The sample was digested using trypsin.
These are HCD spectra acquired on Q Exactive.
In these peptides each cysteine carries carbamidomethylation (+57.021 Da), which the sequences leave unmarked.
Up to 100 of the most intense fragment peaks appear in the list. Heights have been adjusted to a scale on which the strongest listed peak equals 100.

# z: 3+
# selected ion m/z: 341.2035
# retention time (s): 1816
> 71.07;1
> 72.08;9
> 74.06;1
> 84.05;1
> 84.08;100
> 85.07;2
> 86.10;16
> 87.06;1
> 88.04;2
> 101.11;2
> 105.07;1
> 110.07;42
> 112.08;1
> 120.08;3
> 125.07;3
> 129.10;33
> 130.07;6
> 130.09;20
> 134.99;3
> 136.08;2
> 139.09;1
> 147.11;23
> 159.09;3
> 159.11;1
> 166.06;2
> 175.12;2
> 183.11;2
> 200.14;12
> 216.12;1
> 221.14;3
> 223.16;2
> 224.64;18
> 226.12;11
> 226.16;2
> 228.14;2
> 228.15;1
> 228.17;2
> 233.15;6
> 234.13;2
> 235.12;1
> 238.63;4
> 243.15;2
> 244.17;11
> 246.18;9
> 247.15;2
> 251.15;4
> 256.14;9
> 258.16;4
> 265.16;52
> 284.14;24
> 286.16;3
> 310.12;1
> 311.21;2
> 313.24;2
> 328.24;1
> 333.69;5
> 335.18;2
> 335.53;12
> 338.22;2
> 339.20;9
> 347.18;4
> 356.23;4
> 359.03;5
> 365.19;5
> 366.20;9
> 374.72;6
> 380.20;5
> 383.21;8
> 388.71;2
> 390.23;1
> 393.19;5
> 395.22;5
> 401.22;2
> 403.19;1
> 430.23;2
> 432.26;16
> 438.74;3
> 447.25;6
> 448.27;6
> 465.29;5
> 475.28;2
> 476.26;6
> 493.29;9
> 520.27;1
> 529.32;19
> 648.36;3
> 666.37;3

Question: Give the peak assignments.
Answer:
- 72.08: imm(V)
- 74.06: y1^2
- 84.08: imm(K-NH3)
- 86.10: imm(L/I)
- 87.06: imm(N)
- 101.11: a1
- 110.07: imm(H)
- 129.10: y1-H2O
- 130.09: y1-NH3
- 147.11: y1
- 159.09: imm(W)
- 200.14: internal-NI-CO
- 223.16: internal-IH-CO
- 226.12: b2-NH3
- 228.14: internal-NI
- 228.17: y2-H2O
- 235.12: internal-HP
- 238.63: b4-NH3^2
- 243.15: b2
- 246.18: y2
- 247.15: b4^2
- 251.15: internal-IH
- 256.14: internal-PW-CO
- 258.16: internal-WV-CO
- 265.16: y4^2
- 284.14: internal-PW
- 286.16: internal-WV
- 328.24: a3
- 333.69: y5^2
- 335.53: prec-NH3^3
- 338.22: b3-H2O
- 339.20: b3-NH3
- 356.23: b3
- 365.19: internal-NIH
- 380.20: b6-NH3^2
- 383.21: internal-PWV
- 388.71: b6^2
- 390.23: y6^2
- 432.26: y3
- 438.74: y7-NH3^2
- 447.25: y7^2
- 465.29: a4
- 475.28: b4-H2O
- 476.26: b4-NH3
- 493.29: b4
- 520.27: internal-HPWV
- 529.32: y4
- 666.37: y5

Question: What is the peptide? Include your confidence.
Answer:
- KNIHPWVK [0.99]

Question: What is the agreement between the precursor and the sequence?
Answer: The deviation from the calculated m/z of 341.2029 is +1.7 ppm.

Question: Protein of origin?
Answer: Carbamoyl-phosphate synthase [ammonia], mitochondrial (Cps1, Q8C196), residues 935 to 942.

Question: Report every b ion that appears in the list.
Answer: b2, b3, b4 and b6.

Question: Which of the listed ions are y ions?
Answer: y1, y2, y3, y4, y5, y6 and y7.